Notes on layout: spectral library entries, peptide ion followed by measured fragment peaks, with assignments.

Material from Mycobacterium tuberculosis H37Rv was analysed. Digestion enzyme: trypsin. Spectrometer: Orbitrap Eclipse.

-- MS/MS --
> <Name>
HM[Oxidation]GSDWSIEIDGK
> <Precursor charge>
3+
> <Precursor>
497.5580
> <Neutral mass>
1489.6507
(110.071; 28) (H immonium)
(120.081; 39)
(129.102; 27) (y1-H2O)
(130.065; 93)
(159.092; 72) (W immonium)
(173.129; 35)
(175.119; 24)
(186.124; 16) (y2-H2O)
(197.129; 19)
(204.134; 84) (y2)
(215.139; 22) (internal IE-CO)
(221.104; 17) (b2-CH4SO)
(243.135; 21) (internal IE)
(285.102; 27) (b2)
(301.153; 13) (y3-H2O)
(319.162; 76) (y3)
(351.637; 17)
(432.247; 56) (y4)
(473.285; 14)
(480.185; 40) (b5-CH4SO)
(480.259; 16)
(504.295; 26)
(522.305; 19)
(543.280; 40) (y5-H2O)
(544.184; 65) (b5)
(561.290; 100) (y5)
(602.329; 23)
(651.326; 15)
(670.227; 23)
(673.365; 50)
(674.373; 56) (y6)
(688.237; 20)
(692.340; 42)
(702.397; 26)
(730.266; 25) (b6)
(735.289; 18)
(753.295; 17) (b7-CH4SO)
(761.406; 41) (y7)
(799.285; 42) (b7-H2O)
(817.297; 28) (b7)
Confidence: very high

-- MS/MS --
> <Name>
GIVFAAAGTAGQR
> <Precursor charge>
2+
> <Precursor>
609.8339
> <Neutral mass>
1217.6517
(120.080; 40) (F immonium)
(143.117; 31) (a2)
(155.080; 8)
(171.112; 18) (b2)
(175.118; 17) (y1)
(177.102; 8)
(191.118; 9)
(219.149; 14)
(221.084; 9)
(225.159; 8)
(238.119; 7)
(270.181; 28) (b3)
(290.151; 8) (internal FAA)
(318.180; 9) (internal VFA)
(355.070; 44)
(360.200; 9) (y3)
(391.717; 22)
(532.286; 9) (y5)
(554.277; 8)
(554.610; 8)
(560.610; 9)
(589.306; 79) (y6)
(600.313; 10)
(612.296; 7)
(626.323; 9)
(660.344; 65) (y7)
(662.817; 19)
(663.320; 23)
(712.354; 16)
(731.380; 100) (y8)
(762.879; 15)
(782.882; 7)
(791.388; 44)
(791.890; 58)
(802.419; 78) (y9)
(839.913; 14)
(840.416; 18)
(935.462; 9)
(949.485; 71) (y10)
(1048.556; 13) (y11)
Confidence: very high

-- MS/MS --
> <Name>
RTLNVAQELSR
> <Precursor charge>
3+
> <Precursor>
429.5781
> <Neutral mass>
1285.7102
(129.102; 14)
(149.045; 22)
(159.091; 17)
(169.133; 19)
(175.119; 42) (y1)
(197.128; 17)
(215.139; 18)
(245.125; 13) (y2-NH3)
(262.152; 11) (y2)
(277.118; 16)
(288.203; 11)
(341.018; 63)
(345.226; 12)
(359.029; 76)
(359.716; 53)
(371.239; 17) (b3)
(372.727; 14)
(375.236; 21) (y3)
(380.722; 29)
(457.290; 11) (a4)
(458.308; 15)
(474.329; 18)
(484.325; 42)
(485.284; 100) (b4)
(486.280; 21)
(500.283; 27)
(504.279; 33) (y4)
(548.323; 28)
(556.357; 60) (a5)
(583.391; 20)
(584.352; 46) (b5)
(615.311; 22) (y5-NH3)
(616.378; 24)
(618.272; 14)
(632.336; 59) (y5)
(647.392; 11)
(655.389; 16) (b6)
(686.360; 10)
(703.372; 21) (y6)
(744.445; 15)
Confidence: very high

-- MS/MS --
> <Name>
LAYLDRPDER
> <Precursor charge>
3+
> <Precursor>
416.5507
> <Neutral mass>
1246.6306
(115.039; 2)
(120.081; 3)
(123.117; 10)
(129.102; 3)
(136.076; 13) (Y immonium)
(145.049; 4)
(155.118; 2)
(157.133; 8) (a2)
(162.076; 4)
(175.119; 12) (y1)
(185.128; 3) (b2)
(201.123; 3)
(202.107; 100)
(207.113; 3)
(216.123; 12)
(228.124; 3)
(232.075; 3)
(249.160; 4)
(284.186; 2)
(303.113; 6)
(304.162; 31) (y2)
(336.675; 7) (y5 2+)
(369.189; 3) (internal DRP)
(450.732; 3) (y7 2+)
(474.305; 2)
(501.316; 4)
(516.243; 5) (y4)
(532.264; 10) (y8 2+)
(567.783; 9) (y9 2+)
(572.353; 8)
(597.301; 2)
(602.365; 4)
(647.327; 2)
(703.394; 2)
(733.401; 2)
(759.427; 2)
(760.372; 12)
(770.344; 3) (y6-NH3)
(831.402; 10)
(883.427; 3) (y7-NH3)
Confidence: very high

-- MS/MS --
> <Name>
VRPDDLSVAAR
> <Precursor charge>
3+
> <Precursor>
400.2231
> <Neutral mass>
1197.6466
(115.087; 4)
(120.081; 5) (b2-NH3 2+)
(129.102; 4)
(136.076; 3)
(157.134; 66)
(158.093; 7) (y1-NH3)
(159.113; 5)
(175.119; 30) (y1)
(185.129; 14)
(185.165; 8)
(201.124; 3)
(229.130; 9) (y2-NH3)
(239.151; 8) (b2-NH3)
(246.157; 7) (y2)
(256.174; 4) (b2)
(300.165; 10) (y3-NH3)
(317.194; 27) (y3)
(328.115; 4) (internal PDD)
(371.193; 6)
(388.231; 3)
(416.263; 9) (y4)
(417.259; 3)
(418.997; 5)
(430.279; 48)
(468.257; 6) (b4)
(489.269; 5)
(502.304; 3)
(503.295; 14) (y5)
(511.299; 3)
(545.305; 23)
(546.294; 4)
(583.284; 30) (b5)
(588.338; 8)
(599.346; 5)
(602.359; 3)
(616.342; 100)
(659.371; 3)
(696.370; 5) (b6)
(701.417; 3)
(765.389; 6) (b7-H2O)
Confidence: very high